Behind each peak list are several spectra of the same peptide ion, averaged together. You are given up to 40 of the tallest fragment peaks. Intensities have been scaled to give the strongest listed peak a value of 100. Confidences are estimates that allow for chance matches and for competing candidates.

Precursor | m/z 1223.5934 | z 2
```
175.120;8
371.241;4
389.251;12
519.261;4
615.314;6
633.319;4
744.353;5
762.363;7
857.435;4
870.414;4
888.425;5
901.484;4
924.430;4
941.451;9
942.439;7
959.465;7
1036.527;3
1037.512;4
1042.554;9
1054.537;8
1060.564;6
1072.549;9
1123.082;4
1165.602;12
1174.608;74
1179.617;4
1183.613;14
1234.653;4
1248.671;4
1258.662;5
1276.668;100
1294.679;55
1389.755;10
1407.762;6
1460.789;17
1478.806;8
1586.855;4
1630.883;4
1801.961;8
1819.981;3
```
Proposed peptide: MGSTGIGNGIAIPHGKLEEDT(+79.97)LR
Match probability: 65%
Also possible: MGS(+79.97)TGIGNGIAIPHGKLEEDTLR (confidence 20%); MGST(+79.97)GIGNGIAIPHGKLEEDTLR (confidence 15%)
The site of the modification is ambiguous.
From protein: Nitrogen regulatory protein (ptsN, P69829)
Residues: 60-82
Organism: Escherichia coli
Fragment annotation for the first candidate:
y1	175.120
y3-H3PO4	371.241
y5-H3PO4	615.314
y7-H3PO4	857.435
b10-H2O	870.414
b10	888.425
y17-H3PO4++	901.484
b11-H2O	941.451
b11-NH3	942.439
b11	959.465
y9-H3PO4	1042.554
b12-H2O	1054.537
b12	1072.549
p-H3PO4++	1174.608
y10-H3PO4	1179.617
y11-H3PO4	1276.668
y12-H3PO4	1389.755
y13-H3PO4	1460.789
b17-H2O	1586.855
y15-H3PO4	1630.883
y17-H3PO4	1801.961

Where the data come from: The sample was prepared from Escherichia coli. Precursors were fragmented using HCD.